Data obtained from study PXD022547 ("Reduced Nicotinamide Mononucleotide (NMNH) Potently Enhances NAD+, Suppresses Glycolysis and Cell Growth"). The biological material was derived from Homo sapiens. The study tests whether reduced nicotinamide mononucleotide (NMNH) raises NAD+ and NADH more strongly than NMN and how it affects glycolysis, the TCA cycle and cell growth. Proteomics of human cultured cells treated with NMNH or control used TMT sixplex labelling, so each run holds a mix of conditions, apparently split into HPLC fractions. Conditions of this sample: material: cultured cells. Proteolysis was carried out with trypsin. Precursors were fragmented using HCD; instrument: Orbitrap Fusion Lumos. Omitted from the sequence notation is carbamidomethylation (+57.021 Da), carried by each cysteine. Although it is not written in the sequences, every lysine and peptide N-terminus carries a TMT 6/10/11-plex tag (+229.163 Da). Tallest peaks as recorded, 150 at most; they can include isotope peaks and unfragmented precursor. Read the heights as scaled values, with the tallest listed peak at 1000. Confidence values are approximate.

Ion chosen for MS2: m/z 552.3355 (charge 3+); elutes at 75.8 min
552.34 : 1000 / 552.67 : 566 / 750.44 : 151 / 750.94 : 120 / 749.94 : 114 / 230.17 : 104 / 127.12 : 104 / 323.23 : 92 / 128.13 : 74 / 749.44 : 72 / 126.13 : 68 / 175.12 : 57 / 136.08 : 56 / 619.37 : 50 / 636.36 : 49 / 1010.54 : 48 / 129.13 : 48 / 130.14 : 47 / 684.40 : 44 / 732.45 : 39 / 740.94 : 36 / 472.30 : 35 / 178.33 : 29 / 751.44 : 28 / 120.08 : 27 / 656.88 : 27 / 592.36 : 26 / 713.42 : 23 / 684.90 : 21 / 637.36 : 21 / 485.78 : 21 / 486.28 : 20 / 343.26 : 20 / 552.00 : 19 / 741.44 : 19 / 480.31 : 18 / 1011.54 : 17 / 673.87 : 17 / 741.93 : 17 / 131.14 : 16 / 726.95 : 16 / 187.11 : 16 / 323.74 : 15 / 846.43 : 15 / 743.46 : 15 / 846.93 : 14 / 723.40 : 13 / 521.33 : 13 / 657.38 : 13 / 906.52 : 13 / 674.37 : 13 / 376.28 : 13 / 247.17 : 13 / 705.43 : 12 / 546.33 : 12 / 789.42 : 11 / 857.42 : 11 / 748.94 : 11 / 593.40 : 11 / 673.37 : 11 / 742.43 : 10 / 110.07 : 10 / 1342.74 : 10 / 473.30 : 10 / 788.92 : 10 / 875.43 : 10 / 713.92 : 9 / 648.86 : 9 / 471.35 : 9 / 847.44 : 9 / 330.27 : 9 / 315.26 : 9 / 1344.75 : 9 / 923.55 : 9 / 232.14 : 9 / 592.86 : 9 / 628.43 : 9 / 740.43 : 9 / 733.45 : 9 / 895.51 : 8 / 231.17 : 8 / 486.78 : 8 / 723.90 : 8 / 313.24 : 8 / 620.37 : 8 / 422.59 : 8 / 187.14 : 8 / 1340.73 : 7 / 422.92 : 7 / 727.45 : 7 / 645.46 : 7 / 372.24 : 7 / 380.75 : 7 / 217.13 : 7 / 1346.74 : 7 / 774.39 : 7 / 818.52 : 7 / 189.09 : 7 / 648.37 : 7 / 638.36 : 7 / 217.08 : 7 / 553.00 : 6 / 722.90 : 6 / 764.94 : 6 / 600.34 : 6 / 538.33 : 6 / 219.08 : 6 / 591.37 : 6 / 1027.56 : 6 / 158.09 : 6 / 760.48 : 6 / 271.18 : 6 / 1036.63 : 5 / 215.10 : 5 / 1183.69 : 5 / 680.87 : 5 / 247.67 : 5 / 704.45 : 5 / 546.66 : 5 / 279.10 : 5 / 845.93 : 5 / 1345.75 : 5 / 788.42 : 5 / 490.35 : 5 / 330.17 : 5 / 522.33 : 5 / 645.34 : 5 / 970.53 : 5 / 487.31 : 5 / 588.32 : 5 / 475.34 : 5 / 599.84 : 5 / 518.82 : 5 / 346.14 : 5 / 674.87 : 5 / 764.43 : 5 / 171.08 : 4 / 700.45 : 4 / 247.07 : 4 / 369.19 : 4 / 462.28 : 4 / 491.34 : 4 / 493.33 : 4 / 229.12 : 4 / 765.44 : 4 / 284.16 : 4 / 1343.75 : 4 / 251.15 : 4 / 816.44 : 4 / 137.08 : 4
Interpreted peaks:
y1	175.12
y3	645.46
y3++	323.23
y4	760.48
y4++	380.75
y5	923.55
y5++	462.28
y6	1036.63
y6++	518.82
y7	1183.69
y7++	592.36
y8++	656.88
b1	343.26
b2	472.30
b3	619.37
b4	732.45
b5	895.51
b6	1010.54
b7++	684.40
b8++	740.94
y1-NH3	158.09
y2-NH3	271.18
y3-NH3	628.43
y4-NH3	743.46
y4-NH3++	372.24
y5-NH3	906.52
y8-NH3++	648.37
a1	315.26
a3	591.37
precursor-H2O+++	546.33
precursor+++	552.34
YDK internal	636.36
LYDK internal	749.44
immonium F	120.08
immonium Y	136.08
cleaved tag	230.17
reporter	126.13
reporter	127.12
reporter	128.13
reporter	129.13
reporter	130.14
reporter	131.14
immonium Y 13C	137.08
cleaved tag 13C	231.17
y3++ 13C	323.74
b2 13C	473.30
precursor-H2O+++ 13C	546.66
precursor+++ 13C	552.67
precursor+++ 13C2	553.00
y7++ 13C	592.86
b3 13C	620.37
YDK internal 13C	637.36
YDK internal 13C2	638.36
y8-NH3++ 13C	648.86
y8++ 13C	657.38
b7++ 13C	684.90
b4 13C	733.45
b8++ 13C	741.44
b6 13C	1011.54
Best hit: LEFLYDKLR
Estimated confidence: almost certain
Monoisotopic mass: 1653.9860 Da; Precursor mass error: -0.8 ppm; Bonds covered: 8 of 8; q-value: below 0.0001